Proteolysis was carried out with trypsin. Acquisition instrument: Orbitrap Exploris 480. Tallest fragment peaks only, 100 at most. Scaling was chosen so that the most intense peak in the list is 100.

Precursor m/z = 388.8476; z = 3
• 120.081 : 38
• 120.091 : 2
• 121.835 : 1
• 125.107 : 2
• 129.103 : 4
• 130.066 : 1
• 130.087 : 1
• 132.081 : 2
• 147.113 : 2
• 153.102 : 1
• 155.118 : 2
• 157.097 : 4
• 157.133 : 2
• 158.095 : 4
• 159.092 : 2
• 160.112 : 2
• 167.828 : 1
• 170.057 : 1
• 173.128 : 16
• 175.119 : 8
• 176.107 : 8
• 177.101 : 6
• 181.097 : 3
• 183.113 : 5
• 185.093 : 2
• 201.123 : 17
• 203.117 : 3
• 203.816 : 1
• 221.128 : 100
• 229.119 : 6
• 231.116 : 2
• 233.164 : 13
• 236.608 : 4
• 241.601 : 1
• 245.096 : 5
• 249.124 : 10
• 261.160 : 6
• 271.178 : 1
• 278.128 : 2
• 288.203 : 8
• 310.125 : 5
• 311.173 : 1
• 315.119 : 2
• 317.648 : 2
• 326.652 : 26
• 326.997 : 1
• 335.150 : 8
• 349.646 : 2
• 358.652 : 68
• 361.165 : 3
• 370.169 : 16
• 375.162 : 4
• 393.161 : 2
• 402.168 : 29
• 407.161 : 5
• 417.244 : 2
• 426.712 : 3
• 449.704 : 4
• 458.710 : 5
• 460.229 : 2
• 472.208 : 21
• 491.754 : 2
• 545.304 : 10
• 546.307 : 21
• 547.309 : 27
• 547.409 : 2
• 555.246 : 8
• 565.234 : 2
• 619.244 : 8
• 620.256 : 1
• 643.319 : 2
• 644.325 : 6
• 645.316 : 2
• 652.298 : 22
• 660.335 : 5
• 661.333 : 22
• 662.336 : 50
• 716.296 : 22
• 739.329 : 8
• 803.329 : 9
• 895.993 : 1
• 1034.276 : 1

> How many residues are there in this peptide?
9 residues long.

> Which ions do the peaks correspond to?
m/z 120.081: imm F
m/z 157.097: internal-SP-CO
m/z 173.128: internal-LS-CO
m/z 175.119: y1
m/z 183.113: internal-LS-H2O
m/z 185.093: internal-SP
m/z 201.123: internal-LS
m/z 221.128: a2
m/z 231.116: b2-H2O
m/z 233.164: internal-FL-CO
m/z 236.608: y3++
m/z 245.096: internal-PM[+15.9949]
m/z 249.124: b2
m/z 261.160: internal-FL
m/z 278.128: y4-CH4SO++
m/z 310.125: y4++
m/z 326.652: y5-CH4SO++
m/z 335.150: y2
m/z 358.652: y5++
m/z 370.169: y6-CH4SO++
m/z 393.161: y6-H2O++
m/z 402.168: y6++
m/z 426.712: y7-CH4SO++
m/z 449.704: y7-H2O++
m/z 458.710: y7++
m/z 472.208: y3
m/z 555.246: y4-CH4SO
m/z 619.244: y4
m/z 652.298: y5-CH4SO
m/z 716.296: y5
m/z 739.329: y6-CH4SO
m/z 803.329: y6

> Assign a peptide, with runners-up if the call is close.
- TFLSPM[+15.9949]HC[+57.0215]R (very high, 99%)

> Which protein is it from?
Complement C3 (LOC127354389, A0A8C4HN87), residues 1559 to 1567.

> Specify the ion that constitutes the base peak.
That's a2 at m/z 221.128, in other words the first 2 residues (TF), charge 1+, minus CO.

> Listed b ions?
b2.